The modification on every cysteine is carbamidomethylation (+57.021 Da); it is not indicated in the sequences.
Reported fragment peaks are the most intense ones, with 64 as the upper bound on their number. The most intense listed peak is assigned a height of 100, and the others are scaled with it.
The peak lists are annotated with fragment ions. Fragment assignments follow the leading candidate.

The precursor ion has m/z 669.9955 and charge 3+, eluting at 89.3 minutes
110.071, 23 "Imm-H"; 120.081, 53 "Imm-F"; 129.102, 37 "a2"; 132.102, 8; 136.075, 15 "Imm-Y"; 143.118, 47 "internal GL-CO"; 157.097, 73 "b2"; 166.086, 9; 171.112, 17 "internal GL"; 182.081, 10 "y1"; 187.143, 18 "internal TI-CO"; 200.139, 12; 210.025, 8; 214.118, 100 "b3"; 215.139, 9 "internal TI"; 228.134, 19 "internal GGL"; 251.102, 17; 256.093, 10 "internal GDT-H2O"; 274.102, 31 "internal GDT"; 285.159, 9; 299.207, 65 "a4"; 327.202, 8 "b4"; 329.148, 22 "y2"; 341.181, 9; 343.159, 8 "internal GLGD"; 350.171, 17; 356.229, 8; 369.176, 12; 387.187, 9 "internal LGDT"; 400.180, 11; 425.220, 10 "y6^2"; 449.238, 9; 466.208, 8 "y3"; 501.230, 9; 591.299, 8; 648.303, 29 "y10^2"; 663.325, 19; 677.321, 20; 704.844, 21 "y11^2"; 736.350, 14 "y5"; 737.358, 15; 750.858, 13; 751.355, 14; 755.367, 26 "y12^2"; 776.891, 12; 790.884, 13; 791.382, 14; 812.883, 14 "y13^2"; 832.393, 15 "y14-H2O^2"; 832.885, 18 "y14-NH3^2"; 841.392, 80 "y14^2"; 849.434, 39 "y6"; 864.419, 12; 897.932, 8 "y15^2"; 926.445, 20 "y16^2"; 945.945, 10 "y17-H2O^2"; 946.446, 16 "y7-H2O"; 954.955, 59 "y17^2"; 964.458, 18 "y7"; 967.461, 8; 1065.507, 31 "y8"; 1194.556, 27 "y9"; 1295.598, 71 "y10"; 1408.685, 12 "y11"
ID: VGGLGDTITETDLRNHFY
Probability correct: 99%
Formula: C88H134N24O30
Monoisotopic mass: 2006.9698 Da
Organism: Homo sapiens
Observed mass: 2006.965 Da
Order taken from the database: R14-N15

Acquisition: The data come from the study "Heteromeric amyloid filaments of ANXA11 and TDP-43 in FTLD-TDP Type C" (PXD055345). Organism(s): Homo sapiens. Conditions of this sample: material: prefrontal cortex, sarkosyl-insoluble filament extract; clinical group: FTLD-TDP type C; extract: sarkosyl-insoluble, chymotrypsin digest; fraction: 1. enzyme=chymotrypsin. The fragmentation method was HCD, and the measurements were made on Q Exactive Plus.